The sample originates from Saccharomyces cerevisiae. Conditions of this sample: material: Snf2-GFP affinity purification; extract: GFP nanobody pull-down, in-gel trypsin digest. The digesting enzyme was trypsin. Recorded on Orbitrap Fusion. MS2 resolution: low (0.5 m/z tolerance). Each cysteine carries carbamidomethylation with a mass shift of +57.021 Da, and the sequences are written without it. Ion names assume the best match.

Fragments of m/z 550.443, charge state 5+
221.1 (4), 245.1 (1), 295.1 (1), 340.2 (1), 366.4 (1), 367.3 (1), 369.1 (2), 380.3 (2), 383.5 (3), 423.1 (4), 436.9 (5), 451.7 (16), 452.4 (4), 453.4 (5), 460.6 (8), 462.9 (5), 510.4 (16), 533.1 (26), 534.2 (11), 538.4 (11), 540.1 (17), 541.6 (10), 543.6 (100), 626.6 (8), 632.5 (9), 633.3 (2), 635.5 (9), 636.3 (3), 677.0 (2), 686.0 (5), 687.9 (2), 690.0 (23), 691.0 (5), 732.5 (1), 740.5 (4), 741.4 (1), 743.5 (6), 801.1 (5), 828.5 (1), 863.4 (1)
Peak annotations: 690.0 [y13 2+] | 510.4 [y10 2+] | 541.6 [b9 2+] | 632.5 [y12 2+] | 635.5 [b11 2+] | 743.5 [b13 2+] | 686.0 [b12 2+] | 453.4 [y9 2+] | 801.1 [b14 2+] | 740.5 [y14 2+]
ID: KYDEITHPPSTTDDENGDKNDN[Deamidated]GGK
Conf.: uncertain
Next best: KYDEITHPPSTTDDEN[Deamidated]GDKNDNGGK - outside chance; KYDEITHPPSTTDDENGDKN[Deamidated]DNGGK - outside chance
Localization is not certain.
Measured neutral mass: 2747.179 Da